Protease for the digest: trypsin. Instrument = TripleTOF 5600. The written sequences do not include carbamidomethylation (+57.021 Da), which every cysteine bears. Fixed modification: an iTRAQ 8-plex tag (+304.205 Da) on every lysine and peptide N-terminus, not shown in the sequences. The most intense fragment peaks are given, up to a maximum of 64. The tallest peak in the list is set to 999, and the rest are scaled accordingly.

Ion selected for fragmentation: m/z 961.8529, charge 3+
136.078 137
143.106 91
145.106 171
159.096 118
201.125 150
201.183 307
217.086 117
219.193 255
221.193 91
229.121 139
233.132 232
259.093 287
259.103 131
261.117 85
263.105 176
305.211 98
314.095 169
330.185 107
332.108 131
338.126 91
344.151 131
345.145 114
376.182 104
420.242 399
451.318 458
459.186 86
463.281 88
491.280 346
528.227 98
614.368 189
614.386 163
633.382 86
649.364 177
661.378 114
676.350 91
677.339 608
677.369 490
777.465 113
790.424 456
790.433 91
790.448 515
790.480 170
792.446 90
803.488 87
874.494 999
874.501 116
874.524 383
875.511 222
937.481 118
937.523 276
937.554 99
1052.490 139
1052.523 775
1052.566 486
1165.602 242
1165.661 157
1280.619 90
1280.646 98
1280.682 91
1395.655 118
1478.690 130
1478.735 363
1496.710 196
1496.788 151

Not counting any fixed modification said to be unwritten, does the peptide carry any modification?
No, none to report.

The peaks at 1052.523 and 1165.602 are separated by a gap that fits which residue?
Between the peaks lies a gap of 113.079, matching leucine or isoleucine (L/I), for which the residue mass is 113.084.

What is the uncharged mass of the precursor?
Computed: 2882.537 Da. Method: (m/z − 1.00728) × 3.

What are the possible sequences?
DAWIFDIDDTLLSTVPYYK 99%

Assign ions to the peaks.
Imm-Y 136.08
intact tag 305.21
internal DDT 332.11
b1 420.24
y1 451.32
a2 463.28
b2 491.28
y2 614.39
a3 649.36
b3 677.37
b4 790.43
y4 874.50
b5 937.52
b6 1052.52
b7 1165.60
b8 1280.65
b9 1395.66
b10-H2O 1478.69
b10 1496.71